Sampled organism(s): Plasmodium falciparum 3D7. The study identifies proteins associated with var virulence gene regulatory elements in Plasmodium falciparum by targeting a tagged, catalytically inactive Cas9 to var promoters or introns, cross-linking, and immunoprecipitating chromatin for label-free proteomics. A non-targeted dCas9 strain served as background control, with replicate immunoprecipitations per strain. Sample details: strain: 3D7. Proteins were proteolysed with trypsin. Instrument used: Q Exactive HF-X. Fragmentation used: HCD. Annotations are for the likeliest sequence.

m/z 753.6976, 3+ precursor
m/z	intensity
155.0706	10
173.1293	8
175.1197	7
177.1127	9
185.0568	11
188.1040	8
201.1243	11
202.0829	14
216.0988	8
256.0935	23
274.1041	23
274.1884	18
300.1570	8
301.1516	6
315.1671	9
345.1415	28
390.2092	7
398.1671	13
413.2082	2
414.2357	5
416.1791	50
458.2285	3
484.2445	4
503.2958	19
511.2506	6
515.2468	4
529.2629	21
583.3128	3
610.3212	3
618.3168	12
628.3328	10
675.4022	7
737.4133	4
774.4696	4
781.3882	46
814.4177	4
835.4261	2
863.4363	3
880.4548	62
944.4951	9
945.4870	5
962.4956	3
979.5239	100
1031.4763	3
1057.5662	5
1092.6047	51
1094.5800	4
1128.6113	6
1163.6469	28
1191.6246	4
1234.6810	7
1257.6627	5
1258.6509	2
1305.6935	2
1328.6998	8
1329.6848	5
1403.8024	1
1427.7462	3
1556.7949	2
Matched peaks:
175.1197  y1
274.1884  y2
944.4951  y7
1057.5662  y8
1128.6113  y9
1257.6627  y10
1328.6998  y11
1427.7462  y12
1556.7949  y13
814.4177  y14++
216.0988  b2
188.1040  a2
Suggested sequence: NTSDDVAEVAEALYTYKDVR (0.90)
PTMs: none
Cleavages seen: 11 of 19
Protein: Ribonucleoside-diphosphate reductase (PF3D7_1437200, Q8IL94)
Order not shown by the fragments: N1-T2, S3-V6, Y14-D18
Probably mixed in: DSAAAIVVYDITNR, 2+, precursor 754.39. Ions: b3 274.1041, b4 345.1415, y3 390.2092, b5 416.1791, y4 503.2958, b6 529.2629, b7 628.3328, y6 781.3882, y7 880.4548, y8 979.5239, y9 1092.6047, y10 1163.6469, y11 1234.6810